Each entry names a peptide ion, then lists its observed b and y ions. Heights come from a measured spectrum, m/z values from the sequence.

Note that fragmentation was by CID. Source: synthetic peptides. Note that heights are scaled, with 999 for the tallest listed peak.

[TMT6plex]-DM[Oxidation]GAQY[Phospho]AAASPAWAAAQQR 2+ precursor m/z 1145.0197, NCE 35
peak 345.1971 110 b1 | peak 431.2361 30 y3 | peak 492.2325 50 b2 | peak 502.2732 110 y4 | peak 549.2540 30 b3 |
peak 573.3104 170 y5 | peak 620.2911 80 b4 | peak 644.3475 190 y6 | peak 748.3497 80 b5 | peak 830.4268 190 y7 |
peak 835.3777 20 y15++ | peak 870.8963 30 y16++ | peak 899.4070 50 y17++ | peak 901.4639 110 y8 | peak 972.9247 30 y18++ |
peak 991.3794 110 b6 | peak 998.5167 999 y9 | peak 1062.4165 150 b7 | peak 1085.5487 599 y10 | peak 1133.4536 80 b8 |
peak 1156.5858 240 y11 | peak 1204.4907 320 b9 | peak 1227.6229 210 y12 | peak 1291.5227 110 b10 | peak 1298.6600 180 y13 |
peak 1388.5754 30 b11 | peak 1459.6127 80 b12 | peak 1541.6897 90 y14 | peak 1645.6919 90 b13 | peak 1669.7483 20 y15 |
peak 1716.7290 60 b14 | peak 1740.7854 40 y16 | peak 1787.7661 50 b15 | peak 1797.8068 110 y17 | peak 1858.8032 50 b16 |
peak 1944.8422 110 y18 | peak 1986.8618 30 b17

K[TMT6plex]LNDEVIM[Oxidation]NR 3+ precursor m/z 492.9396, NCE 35
peak 175.1190 70 y1 | peak 275.1443 70 y4++ | peak 289.1619 70 y2 | peak 293.1997 20 b3++ | peak 324.6785 90 y5++ |
peak 350.7132 90 b4++ | peak 389.1998 40 y6++ | peak 415.2345 370 b5++ | peak 436.1973 280 y3 | peak 446.7133 110 y7++ |
peak 464.7687 999 b6++ | peak 471.3492 829 b2 | peak 503.7347 50 y8++ | peak 521.3107 210 b7++ | peak 549.2814 609 y4 |
peak 560.2768 10 y9++ | peak 585.3922 80 b3 | peak 594.8284 130 b8++ | peak 648.3497 220 y5 | peak 651.8499 160 b9++ |
peak 700.4191 30 b4 | peak 777.3923 30 y6 | peak 829.4617 70 b5 | peak 892.4193 20 y7 | peak 928.5301 40 b6

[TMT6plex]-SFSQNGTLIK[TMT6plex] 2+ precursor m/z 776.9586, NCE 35
peak 317.2022 182 b1 | peak 376.2757 999 y1 | peak 464.2707 182 b2 | peak 489.3598 363 y2 | peak 551.3027 242 b3 |
peak 602.4438 363 y3 | peak 618.8611 61 y9++ | peak 679.3613 303 b4 | peak 703.4915 242 y4 | peak 760.5130 605 y5 |
peak 793.4042 212 b5 | peak 850.4257 182 b6 | peak 874.5559 333 y6 | peak 951.4733 333 b7 | peak 1002.6145 121 y7 |
peak 1064.5574 484 b8 | peak 1089.6465 333 y8 | peak 1177.6415 696 b9 | peak 1236.7150 212 y9

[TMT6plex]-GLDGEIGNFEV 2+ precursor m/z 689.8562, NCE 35
peak 247.1288 143 y2 | peak 394.1973 178 y3 | peak 400.2757 36 b2 | peak 508.2402 36 y4 | peak 515.3027 107 b3 |
peak 565.2617 357 y5 | peak 572.3242 107 b4 | peak 678.3457 464 y6 | peak 701.3668 785 b5 | peak 814.4508 999 b6 |
peak 864.4098 143 y8 | peak 871.4723 143 b7 | peak 985.5152 571 b8 | peak 1132.5836 749 b9

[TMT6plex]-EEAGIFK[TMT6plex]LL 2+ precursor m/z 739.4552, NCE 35
peak 359.2128 120 b1 | peak 460.3125 60 y6++ | peak 488.2554 210 b2 | peak 495.8311 30 y7++ | peak 559.2925 130 b3 |
peak 560.3524 50 y8++ | peak 602.4438 110 y3 | peak 616.3140 160 b4 | peak 617.3658 999 b7++ | peak 673.9078 959 b8++ |
peak 729.3980 130 b5 | peak 749.5123 140 y4 | peak 862.5963 40 y5 | peak 876.4664 90 b6 | peak 919.6178 170 y6 |
peak 990.6549 210 y7 | peak 1119.6975 110 y8

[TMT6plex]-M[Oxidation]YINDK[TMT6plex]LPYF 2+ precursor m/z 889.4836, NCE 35
peak 329.1496 20 y2 | peak 377.2056 50 b1 | peak 426.2024 90 y3 | peak 448.7758 10 y5++ | peak 539.2864 20 y4 |
peak 540.2689 40 b2 | peak 619.8528 10 y8++ | peak 620.3440 240 b6++ | peak 653.3530 80 b3 | peak 676.8860 999 b7++ |
peak 725.4124 80 b8++ | peak 767.3959 40 b4 | peak 806.9441 410 b9++ | peak 882.4229 110 b5 | peak 896.5443 500 y5 |
peak 1011.5712 50 y6 | peak 1125.6141 140 y7 | peak 1238.6982 80 y8 | peak 1239.6808 60 b6 | peak 1352.7648 150 b7 |
peak 1401.7616 100 y9

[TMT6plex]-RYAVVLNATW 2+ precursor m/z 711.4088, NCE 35
peak 205.0972 20 y1 | peak 306.1448 100 y2 | peak 386.2713 20 b1 | peak 409.7579 50 b5++ | peak 466.3000 50 b6++ |
peak 523.3214 270 b7++ | peak 549.3347 20 b2 | peak 558.8400 320 b8++ | peak 604.3090 40 y5 | peak 609.3638 999 b9++ |
peak 620.3718 40 b3 | peak 703.3774 160 y6 | peak 719.4402 60 b4 | peak 802.4457 30 y7 | peak 818.5086 140 b5 |
peak 931.5927 130 b6 | peak 1045.6356 80 b7 | peak 1116.6727 140 b8 | peak 1217.7203 70 b9

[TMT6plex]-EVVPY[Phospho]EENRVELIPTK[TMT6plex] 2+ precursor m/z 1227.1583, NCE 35
peak 359.2128 60 b1 | peak 376.2757 90 y1 | peak 458.2812 220 b2 | peak 477.3234 20 y2 | peak 557.3496 490 b3 |
peak 574.3762 999 y3 | peak 654.4024 20 b4 | peak 687.4603 140 y4 | peak 713.3343 20 b9++ | peak 800.5443 120 y5 |
peak 827.3898 10 b11++ | peak 883.9318 50 b12++ | peak 897.4321 20 b5 | peak 900.4608 80 y12++ | peak 929.5869 60 y6 |
peak 940.4738 120 b13++ | peak 948.9871 110 y13++ | peak 989.0002 10 b14++ | peak 998.5213 50 y14++ | peak 1026.4746 30 b6 |
peak 1028.6553 80 y7 | peak 1039.5240 20 b15++ | peak 1048.0555 100 y15++ | peak 1155.5172 150 b7 | peak 1184.7565 60 y8 |
peak 1269.5602 20 b8 | peak 1298.7993 140 y9 | peak 1425.6613 60 b9 | peak 1427.8419 70 y10 | peak 1524.7297 70 b10 |
peak 1556.8845 50 y11 | peak 1653.7723 120 b11 | peak 1766.8563 100 b12 | peak 1799.9142 470 y12 | peak 1879.9404 819 b13 |
peak 1896.9669 360 y13 | peak 1996.0354 90 y14

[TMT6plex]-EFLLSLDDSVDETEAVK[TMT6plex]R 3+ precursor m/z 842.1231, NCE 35
peak 316.2263 20 y3++ | peak 351.7448 150 y4++ | peak 359.2128 170 b1 | peak 416.2661 50 y5++ | peak 466.7899 210 y6++ |
peak 506.2812 150 b2 | peak 531.3113 639 y7++ | peak 532.3768 50 y2 | peak 588.8247 90 y8++ | peak 619.3653 340 b3 |
peak 631.4453 40 y3 | peak 638.3589 70 y9++ | peak 681.8749 999 y10++ | peak 702.4824 90 y4 | peak 732.4493 480 b4 |
peak 739.3884 639 y11++ | peak 796.9019 160 y12++ | peak 819.4814 230 b5 | peak 831.5250 100 y5 | peak 853.4439 80 y13++ |
peak 896.9600 300 y14++ | peak 932.5726 210 y6 | peak 953.5020 360 y15++ | peak 1010.0440 150 y16++ | peak 1047.5924 420 b7 |
peak 1061.6152 100 y7 | peak 1083.5782 350 y17++ | peak 1162.6193 490 b8 | peak 1175.6251 420 b17++ | peak 1176.6422 240 y8 |
peak 1249.6514 80 b9 | peak 1275.7106 30 y9 | peak 1348.7197 50 b10 | peak 1362.7427 70 y10 | peak 1463.7467 270 b11 |
peak 1477.7695 30 y11 | peak 1592.7965 100 y12 | peak 1693.8370 10 b13 | peak 1792.9126 20 y14 | peak 1822.8795 40 b14 |
peak 1992.9851 30 b16

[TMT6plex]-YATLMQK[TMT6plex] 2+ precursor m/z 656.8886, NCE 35
peak 374.7331 22 y4++ | peak 376.2757 333 y1 | peak 393.2336 355 b1 | peak 425.2569 89 y5++ | peak 460.7755 44 y6++ |
peak 464.2707 333 b2 | peak 504.3343 289 y2 | peak 565.3184 377 b3 | peak 635.3748 999 y3 | peak 678.4024 289 b4 |
peak 748.4589 333 y4 | peak 809.4429 266 b5 | peak 849.5065 511 y5 | peak 920.5436 599 y6 | peak 937.5015 222 b6

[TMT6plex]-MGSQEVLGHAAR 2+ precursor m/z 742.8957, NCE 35
peak 246.1561 44 y2 | peak 317.1932 73 y3 | peak 361.2107 338 b1 | peak 362.2166 59 y7++ | peak 418.2321 191 b2 |
peak 454.2521 176 y4 | peak 505.2642 191 b3 | peak 511.2736 470 y5 | peak 562.7940 15 y11++ | peak 584.8027 808 b9++ |
peak 620.3213 543 b10++ | peak 624.3576 411 y6 | peak 633.3228 367 b4 | peak 655.8398 617 b11++ | peak 723.4260 808 y7 |
peak 762.3654 867 b5 | peak 852.4686 353 y8 | peak 861.4338 749 b6 | peak 974.5178 676 b7 | peak 980.5272 250 y9 |
peak 1031.5393 749 b8 | peak 1067.5592 250 y10 | peak 1124.5807 999 y11 | peak 1168.5983 206 b9 | peak 1239.6354 176 b10 |
peak 1310.6725 367 b11